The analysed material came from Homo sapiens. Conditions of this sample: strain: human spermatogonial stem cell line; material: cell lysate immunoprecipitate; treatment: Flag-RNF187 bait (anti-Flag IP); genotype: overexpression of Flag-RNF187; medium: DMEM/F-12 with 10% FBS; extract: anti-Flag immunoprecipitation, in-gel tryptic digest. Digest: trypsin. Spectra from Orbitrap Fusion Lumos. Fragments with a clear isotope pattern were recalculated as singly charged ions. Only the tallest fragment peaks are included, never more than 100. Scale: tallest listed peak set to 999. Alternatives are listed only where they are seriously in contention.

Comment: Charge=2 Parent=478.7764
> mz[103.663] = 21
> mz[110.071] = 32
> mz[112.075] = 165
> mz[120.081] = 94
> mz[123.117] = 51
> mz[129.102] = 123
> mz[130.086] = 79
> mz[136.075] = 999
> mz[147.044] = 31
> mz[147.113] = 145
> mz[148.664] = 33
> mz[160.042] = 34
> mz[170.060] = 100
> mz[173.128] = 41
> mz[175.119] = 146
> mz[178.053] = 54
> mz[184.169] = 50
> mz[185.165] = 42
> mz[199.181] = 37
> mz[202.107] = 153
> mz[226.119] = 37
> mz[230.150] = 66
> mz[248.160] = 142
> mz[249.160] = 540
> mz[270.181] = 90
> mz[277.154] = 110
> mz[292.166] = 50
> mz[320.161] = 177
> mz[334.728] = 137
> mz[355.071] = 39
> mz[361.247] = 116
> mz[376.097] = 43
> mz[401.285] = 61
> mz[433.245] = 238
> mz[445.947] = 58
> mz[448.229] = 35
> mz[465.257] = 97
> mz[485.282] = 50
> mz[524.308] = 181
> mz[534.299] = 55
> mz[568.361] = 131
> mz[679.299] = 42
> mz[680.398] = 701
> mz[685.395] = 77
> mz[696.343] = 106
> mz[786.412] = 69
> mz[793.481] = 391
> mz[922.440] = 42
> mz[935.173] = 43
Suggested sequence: YLK(+27.99)YLTK
Match confidence: 90%
Formula: C47H73N9O12
Precursor error: +0.4 ppm
Explained intensity: 65%
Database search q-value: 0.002
Observed mass: 955.538 Da
Fragment assignments:
  129.102 y1-18
  130.086 y1-17
  136.075 immonium Y
  147.113 y1
  230.150 y2-18
  248.160 y2
  249.160 a2
  270.181 internal LK(+27.99)
  277.154 b2
  292.166 internal K(+27.99)Y-28
  320.161 internal K(+27.99)Y
  361.247 y3
  433.245 b3
  524.308 y4
  680.398 y5
  793.481 y6